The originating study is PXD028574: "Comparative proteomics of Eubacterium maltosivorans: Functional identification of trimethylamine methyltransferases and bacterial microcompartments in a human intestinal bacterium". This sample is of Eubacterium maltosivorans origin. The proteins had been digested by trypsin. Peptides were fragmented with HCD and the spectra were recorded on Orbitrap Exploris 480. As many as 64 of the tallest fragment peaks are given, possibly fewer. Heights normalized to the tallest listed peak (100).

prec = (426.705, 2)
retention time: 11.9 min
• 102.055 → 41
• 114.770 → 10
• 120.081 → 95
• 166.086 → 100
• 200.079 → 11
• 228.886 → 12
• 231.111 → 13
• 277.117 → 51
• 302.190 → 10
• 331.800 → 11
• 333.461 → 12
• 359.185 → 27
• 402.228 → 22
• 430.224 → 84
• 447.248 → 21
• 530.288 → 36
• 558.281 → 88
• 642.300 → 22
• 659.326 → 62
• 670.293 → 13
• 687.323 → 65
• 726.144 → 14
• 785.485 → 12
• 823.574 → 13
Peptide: RMAAQEF
How sure: 0.95
Modifications: none; Formula: C36H57N11O11S; Theoretical neutral mass: 851.3960 Da; Matched intensity: 81%; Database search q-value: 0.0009; Source protein: Pyruvate:ferredoxin oxidoreductase (nifJ, A0A4P9C5U9); Neutral mass: 851.395 Da; Stretches of unproven order: R1-A3
Assignments:
* 166.086 = y1
* 359.185 = b3
* 430.224 = b4
* 558.281 = b5
* 687.323 = b6
* 277.117 = y2-H2O
* 670.293 = b6-NH3
* 402.228 = a4
* 530.288 = a5
* 659.326 = a6
* 102.055 = immonium E
* 120.081 = immonium F